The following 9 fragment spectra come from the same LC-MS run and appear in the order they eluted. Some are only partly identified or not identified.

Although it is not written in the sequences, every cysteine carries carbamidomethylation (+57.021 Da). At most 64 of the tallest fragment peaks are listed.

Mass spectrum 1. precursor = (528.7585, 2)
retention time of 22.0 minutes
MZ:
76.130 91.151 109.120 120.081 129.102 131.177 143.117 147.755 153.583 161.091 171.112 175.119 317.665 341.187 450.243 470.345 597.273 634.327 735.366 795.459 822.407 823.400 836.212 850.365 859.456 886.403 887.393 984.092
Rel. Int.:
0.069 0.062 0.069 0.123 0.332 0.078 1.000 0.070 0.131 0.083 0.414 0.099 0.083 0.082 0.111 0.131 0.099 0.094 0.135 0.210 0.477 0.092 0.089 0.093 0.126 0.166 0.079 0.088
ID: AVSTTM[Oxidation]GFAR [strong]
Fragment assignments: 120.08 immonium F; 143.12 a2; 171.11 b2; 175.12 y1; 450.24 y4; 597.27 y5; 634.33 y6-CH4SO; 822.41 y8-CH4SO; 886.40 y8

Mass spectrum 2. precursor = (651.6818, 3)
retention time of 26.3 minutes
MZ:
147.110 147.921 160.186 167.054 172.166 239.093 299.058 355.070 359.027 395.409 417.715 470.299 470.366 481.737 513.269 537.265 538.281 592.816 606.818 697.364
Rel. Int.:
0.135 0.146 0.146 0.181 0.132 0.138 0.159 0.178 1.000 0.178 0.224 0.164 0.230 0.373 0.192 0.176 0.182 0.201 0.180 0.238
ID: RTPGVGEHQLHINPQAAK [strong]
Fragment assignments: 147.11 y1; 417.72 b8^2; 481.74 b9^2; 538.28 b10^2; 606.82 b11^2; 697.36 b7

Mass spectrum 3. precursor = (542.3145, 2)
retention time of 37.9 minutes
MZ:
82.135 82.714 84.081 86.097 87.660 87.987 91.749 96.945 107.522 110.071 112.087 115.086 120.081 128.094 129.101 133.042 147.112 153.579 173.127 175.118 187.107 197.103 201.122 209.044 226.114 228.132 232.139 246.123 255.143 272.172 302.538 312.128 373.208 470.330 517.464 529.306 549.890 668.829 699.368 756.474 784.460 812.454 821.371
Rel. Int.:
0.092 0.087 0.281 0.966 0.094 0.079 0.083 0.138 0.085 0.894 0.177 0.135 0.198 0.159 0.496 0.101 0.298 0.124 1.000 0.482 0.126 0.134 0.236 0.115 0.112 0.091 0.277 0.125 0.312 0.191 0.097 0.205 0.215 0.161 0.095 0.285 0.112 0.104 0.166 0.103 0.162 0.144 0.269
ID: GRDLISGIPR [strong]
Fragment assignments: 86.10 immonium L/I; 112.09 immonium R-NH3; 175.12 y1; 197.10 b2-NH3; 255.14 y2-NH3; 272.17 y2; 312.13 b3-NH3; 529.31 y5; 699.37 b7; 784.46 a8; 812.45 b8

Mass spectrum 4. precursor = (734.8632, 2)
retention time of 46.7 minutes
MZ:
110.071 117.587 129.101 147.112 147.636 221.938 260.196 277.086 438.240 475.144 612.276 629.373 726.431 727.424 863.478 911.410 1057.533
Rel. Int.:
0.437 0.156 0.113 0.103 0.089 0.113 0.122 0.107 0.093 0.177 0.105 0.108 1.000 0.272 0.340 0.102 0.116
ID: M[Oxidation]EESIHPPMIIR [strong]
Fragment assignments: 110.07 immonium H; 277.09 b2; 475.14 b4-H2O; 629.37 y5; 726.43 y6; 863.48 y7

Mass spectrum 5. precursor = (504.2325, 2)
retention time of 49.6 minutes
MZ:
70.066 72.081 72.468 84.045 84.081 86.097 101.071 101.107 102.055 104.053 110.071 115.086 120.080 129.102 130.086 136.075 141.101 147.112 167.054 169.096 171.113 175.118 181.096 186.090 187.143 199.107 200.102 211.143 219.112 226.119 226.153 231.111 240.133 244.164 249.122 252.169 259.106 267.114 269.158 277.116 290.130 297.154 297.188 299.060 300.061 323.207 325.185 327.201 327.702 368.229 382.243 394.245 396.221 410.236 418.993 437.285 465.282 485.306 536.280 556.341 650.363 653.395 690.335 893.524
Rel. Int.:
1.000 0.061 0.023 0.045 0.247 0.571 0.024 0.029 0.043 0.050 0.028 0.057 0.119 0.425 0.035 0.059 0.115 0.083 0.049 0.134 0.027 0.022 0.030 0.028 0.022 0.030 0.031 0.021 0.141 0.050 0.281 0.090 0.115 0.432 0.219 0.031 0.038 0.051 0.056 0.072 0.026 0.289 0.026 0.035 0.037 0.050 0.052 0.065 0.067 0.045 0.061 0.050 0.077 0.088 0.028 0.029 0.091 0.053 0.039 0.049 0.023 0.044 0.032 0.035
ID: MWDIETGR [strong]
Fragment assignments: 84.05 immonium E-H2O; 86.10 immonium L/I; 102.06 immonium E; 104.05 immonium M; 175.12 y1; 290.13 a2; 690.34 y6

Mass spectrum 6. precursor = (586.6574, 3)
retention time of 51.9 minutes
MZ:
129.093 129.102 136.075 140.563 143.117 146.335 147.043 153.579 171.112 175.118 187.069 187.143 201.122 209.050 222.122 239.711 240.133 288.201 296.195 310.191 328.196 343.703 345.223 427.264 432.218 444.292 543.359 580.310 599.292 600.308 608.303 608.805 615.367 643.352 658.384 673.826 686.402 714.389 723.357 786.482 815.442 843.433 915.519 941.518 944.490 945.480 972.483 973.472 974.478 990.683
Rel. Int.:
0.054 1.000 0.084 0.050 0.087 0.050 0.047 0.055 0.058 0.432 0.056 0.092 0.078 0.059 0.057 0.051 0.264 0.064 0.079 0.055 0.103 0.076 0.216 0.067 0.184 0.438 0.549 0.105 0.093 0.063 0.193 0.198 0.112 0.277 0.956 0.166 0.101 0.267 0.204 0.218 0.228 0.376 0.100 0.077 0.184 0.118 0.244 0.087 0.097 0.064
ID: IRELMAEEKDVVGLR [very strong]
Fragment assignments: 143.12 int(GL-CO); 171.11 int(GL); 175.12 y1; 288.20 y2; 328.20 y3-NH3; 345.22 y3; 427.26 y4-NH3; 444.29 y4; 543.36 y5; 599.29 b10-H2O^2; 608.30 b10^2; 608.81 b10^2 isotope; 615.37 a5; 643.35 b5; 658.38 y6; 686.40 a6; 714.39 b6; 786.48 y7; 815.44 a7; 843.43 b7; 915.52 y8; 944.49 a8; 972.48 b8

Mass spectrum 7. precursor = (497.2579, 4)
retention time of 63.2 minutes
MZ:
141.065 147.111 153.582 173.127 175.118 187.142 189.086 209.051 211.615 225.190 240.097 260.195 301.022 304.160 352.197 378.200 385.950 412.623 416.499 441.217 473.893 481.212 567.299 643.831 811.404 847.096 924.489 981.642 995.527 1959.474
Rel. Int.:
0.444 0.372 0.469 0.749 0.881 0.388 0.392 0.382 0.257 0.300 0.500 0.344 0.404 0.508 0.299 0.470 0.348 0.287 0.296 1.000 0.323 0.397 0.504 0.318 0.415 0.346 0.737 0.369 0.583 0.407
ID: QQNQELLHALEQLHER [strong]
Fragment assignments: 175.12 y1; 240.10 b2-NH3; 304.16 y2; 378.20 y9^3; 441.22 y3; 481.21 b4-H2O; 643.83 b11-H2O^2; 811.40 y6; 924.49 y7; 995.53 y8

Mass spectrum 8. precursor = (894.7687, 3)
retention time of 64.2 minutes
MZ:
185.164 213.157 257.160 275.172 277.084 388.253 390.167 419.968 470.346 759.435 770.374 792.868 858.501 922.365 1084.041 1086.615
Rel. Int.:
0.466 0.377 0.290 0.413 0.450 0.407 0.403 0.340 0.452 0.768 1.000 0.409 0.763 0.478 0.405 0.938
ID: GIM[Oxidation]EGTGKPEYGTCVDIVTQAAIQK [weak]
Fragment assignments: 257.16 y5-NH3^2; 275.17 y2; 277.08 int(M[Oxidation]E); 388.25 y3; 390.17 int(IM[Oxidation]E); 759.44 y7; 858.50 y8; 1086.62 y10

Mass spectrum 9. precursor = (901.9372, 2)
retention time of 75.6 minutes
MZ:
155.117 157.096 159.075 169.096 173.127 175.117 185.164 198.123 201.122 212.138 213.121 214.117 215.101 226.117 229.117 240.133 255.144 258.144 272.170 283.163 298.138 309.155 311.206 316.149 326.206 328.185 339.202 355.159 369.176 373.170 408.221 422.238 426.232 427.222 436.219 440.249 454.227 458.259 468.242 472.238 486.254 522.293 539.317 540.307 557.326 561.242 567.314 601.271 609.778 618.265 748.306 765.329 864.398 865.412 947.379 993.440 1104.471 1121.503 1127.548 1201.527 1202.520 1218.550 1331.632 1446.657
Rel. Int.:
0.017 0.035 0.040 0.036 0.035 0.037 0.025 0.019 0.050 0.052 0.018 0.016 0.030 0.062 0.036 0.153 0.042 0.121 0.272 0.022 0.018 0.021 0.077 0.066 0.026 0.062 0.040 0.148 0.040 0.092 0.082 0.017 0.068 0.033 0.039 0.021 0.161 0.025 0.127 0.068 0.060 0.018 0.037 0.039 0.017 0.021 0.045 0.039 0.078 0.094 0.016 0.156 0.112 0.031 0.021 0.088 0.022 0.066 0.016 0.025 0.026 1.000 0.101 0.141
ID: VGTVDLPQEVFGCEPR [very strong]
Fragment assignments: 157.10 b2; 159.08 int(GT); 173.13 int(TV-CO); 175.12 y1; 198.12 int(PQ-CO); 201.12 int(TV); 215.10 int(VD); 226.12 int(PQ); 229.12 int(DL); 240.13 b3-H2O; 255.14 y2-NH3; 258.14 b3; 272.17 y2; 298.14 int(TVD-H2O); 316.15 int(TVD); 328.19 int(VDL); 339.20 b4-H2O; 355.16 int(PQE); 373.17 int(GTVD); 454.23 b5-H2O; 468.24 int(LPQE); 472.24 b5; 561.24 y4; 567.31 b6-H2O; 601.27 y10-NH3^2; 609.78 y10^2; 618.27 y5; 748.31 y6-NH3; 765.33 y6; 864.40 y7; 993.44 y8; 1104.47 y9-NH3; 1121.50 y9; 1201.53 y10-NH3; 1202.52 y10-NH3 isotope; 1218.55 y10; 1331.63 y11; 1446.66 y12

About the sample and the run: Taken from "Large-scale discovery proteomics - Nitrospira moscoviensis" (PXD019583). The material is from Nitrospira moscoviensis. Conditions of this sample: run type: fraction series; strain: M-1; genome: NZ_CP011801.1; material: cells; medium: NOB mineral salts medium with nitrite; setting: membrane bioreactor, steady state; extract: soluble protein fraction, high pH reversed-phase fractionated; fraction: high pH fraction 5. Digestion enzyme: trypsin. The instrument used was Q Exactive.